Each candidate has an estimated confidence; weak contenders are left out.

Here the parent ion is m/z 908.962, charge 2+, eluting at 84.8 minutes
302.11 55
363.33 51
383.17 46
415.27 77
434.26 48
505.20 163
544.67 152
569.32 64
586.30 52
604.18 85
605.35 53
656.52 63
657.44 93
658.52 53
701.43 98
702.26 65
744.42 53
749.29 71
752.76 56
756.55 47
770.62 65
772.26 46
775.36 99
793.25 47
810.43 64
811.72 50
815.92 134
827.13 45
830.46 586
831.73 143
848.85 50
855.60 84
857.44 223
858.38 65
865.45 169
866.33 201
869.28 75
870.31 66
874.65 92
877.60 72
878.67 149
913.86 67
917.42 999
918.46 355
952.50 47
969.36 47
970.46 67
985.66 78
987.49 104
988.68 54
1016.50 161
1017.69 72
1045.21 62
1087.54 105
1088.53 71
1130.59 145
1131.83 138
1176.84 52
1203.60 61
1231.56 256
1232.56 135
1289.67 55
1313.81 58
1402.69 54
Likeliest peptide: DWLK[+43.0058]TNVSPEVAASTR (confidence 0.90)
PTMs: carbamylation on K4 | Elemental formula: C78H125N23O27 | Calculated monoisotopic mass: 1815.9115 Da | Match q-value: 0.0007 | Order not shown by the fragments: D1-W2, P9-E10, A13-R16
Peak assignments: b2+ 302.11 | b3+ 415.27 | y4+ 434.26 | y5+ 505.20 | b4-NH3+ 569.32 | y6+ 604.18 | y8+ 830.46 | y9+ 917.42 | y9+ iso1 918.46 | b8-H2O+ 969.36 | b8-NH3+ 970.46 | b8+ 987.49 | b8+ iso1 988.68 | y10+ 1016.50 | y10+ iso1 1017.69 | y11+ 1130.59 | y12+ 1231.56 | y12+ iso1 1232.56 | y13+ 1402.69

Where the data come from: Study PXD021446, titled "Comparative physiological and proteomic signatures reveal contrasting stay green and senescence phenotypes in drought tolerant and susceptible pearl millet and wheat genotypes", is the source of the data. Species in the dataset: Triticum aestivum and [Pennisetum] glaucum subsp. monodii. Recorded for this sample: extract: total protein, SDS-PAGE pre-fractionated, in-gel tryptic digest. Proteolysis: trypsin. Acquisition: CID on LTQ Orbitrap Elite. Fragment m/z values are accurate only to about 0.5.